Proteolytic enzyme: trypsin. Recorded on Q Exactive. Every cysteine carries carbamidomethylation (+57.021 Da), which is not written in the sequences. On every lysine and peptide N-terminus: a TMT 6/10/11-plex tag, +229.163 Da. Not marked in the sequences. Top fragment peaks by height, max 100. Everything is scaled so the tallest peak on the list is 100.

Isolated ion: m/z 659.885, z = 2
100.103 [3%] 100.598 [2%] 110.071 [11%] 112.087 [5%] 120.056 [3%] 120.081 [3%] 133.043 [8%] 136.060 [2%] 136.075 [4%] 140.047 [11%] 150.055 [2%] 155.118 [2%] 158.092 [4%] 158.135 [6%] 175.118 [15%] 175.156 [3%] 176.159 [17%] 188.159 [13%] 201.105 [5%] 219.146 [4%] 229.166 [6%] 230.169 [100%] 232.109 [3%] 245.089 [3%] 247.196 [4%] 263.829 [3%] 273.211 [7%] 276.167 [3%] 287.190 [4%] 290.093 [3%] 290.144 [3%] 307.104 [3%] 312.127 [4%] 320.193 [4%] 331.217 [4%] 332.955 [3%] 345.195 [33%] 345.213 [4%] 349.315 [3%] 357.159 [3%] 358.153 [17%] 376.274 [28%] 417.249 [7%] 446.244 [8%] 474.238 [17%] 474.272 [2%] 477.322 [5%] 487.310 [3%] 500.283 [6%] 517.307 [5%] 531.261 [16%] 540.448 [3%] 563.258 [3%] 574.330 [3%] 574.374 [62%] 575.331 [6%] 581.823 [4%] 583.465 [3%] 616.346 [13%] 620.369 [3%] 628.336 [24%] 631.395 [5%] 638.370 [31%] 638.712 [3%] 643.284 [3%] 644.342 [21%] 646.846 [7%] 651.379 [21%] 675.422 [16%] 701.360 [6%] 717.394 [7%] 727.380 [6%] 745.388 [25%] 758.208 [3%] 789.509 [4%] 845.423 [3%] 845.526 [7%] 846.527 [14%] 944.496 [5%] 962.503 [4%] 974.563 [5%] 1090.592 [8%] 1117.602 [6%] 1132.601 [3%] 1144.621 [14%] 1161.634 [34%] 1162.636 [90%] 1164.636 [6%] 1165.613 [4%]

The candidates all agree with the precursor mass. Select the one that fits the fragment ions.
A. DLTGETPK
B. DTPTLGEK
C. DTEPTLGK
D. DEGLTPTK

D

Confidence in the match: near certain, 99%
Peaks accounted for:
mz,ion
230.17,intact tag
345.20,b1
376.27,y1
446.24,a2
474.24,b2
477.32,y2
531.26,b3
574.37,y3
616.35,a4
644.34,b4
675.42,y4
717.39,a5
727.38,b5-H2O
745.39,b5
845.53,y6
974.56,y7